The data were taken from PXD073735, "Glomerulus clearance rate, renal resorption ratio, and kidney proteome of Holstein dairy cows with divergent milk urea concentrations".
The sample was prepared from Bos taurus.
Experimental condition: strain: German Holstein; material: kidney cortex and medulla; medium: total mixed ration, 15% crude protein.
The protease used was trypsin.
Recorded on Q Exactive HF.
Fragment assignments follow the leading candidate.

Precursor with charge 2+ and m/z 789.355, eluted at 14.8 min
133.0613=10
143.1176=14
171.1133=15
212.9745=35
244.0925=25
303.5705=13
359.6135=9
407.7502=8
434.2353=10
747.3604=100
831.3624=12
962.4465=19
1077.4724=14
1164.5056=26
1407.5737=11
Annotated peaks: {"434.2353": "y(4)", "747.3604": "y(7)", "962.4465": "y(9)", "1077.4724": "y(10)", "1164.5056": "y(11)", "1407.5737": "y(13)", "171.1133": "b(2)", "143.1176": "a(2)", "244.0925": "internal DQ"}
Peptide: AVDQSDSQPSEASTR
Confidence: probable
Formula: C61H100N20O29 | Bonds covered: 6 of 14 | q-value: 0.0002 | Cleavage: one end was not made by the enzyme